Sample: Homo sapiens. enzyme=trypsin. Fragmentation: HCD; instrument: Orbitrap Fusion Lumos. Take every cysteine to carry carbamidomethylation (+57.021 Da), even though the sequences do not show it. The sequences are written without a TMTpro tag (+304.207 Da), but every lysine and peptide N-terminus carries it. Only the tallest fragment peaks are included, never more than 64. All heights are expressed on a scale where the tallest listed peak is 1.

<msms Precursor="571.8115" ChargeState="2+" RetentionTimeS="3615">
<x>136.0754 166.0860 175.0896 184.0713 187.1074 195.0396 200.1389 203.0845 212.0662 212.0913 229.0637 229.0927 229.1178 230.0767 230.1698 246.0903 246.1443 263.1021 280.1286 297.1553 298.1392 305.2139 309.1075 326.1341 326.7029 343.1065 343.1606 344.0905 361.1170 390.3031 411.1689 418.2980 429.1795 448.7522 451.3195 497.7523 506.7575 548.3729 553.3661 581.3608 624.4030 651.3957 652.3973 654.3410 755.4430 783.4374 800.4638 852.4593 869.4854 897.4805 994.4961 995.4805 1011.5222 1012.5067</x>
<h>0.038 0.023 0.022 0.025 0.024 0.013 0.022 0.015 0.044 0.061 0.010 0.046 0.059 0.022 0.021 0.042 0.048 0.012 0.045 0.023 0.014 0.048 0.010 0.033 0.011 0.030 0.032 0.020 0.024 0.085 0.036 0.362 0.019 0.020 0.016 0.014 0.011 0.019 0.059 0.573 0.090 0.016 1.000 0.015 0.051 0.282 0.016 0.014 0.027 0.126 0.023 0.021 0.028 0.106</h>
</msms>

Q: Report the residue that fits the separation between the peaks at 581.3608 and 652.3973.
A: The gap equals 71.0365 and corresponds to alanine (A), which has a residue mass of 71.0371.

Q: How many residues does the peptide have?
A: Residue count: 7.

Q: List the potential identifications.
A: LYAMNNI
Probability correct: 99%

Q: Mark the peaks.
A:
y2	246.1443
b1	418.2980
b2	581.3608
b3	652.3973
b4	783.4374
b5	897.4805
b6	1011.5222
y2-NH3	229.1178
y3-NH3	343.1606
b6-NH3	994.4961
a1	390.3031
a2	553.3661
a3	624.4030
a4	755.4430
a5	869.4854
internal AM-CO	175.0896
internal AM	203.0845
internal NN	229.0927
internal MN	246.0903
immonium Y	136.0754
cleaved tag	305.2139

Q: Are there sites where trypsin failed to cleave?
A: None present.

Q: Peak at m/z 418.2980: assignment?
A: m/z: 418.2980 | Ion: b1 | Description: the first residue (L), charge 1+

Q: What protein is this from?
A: Ubiquitin-conjugating enzyme E2 N (UBE2N, P61088), residues 146 to 152.

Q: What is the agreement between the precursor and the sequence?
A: Calculated m/z 571.8136 implies an error of -3.6 ppm.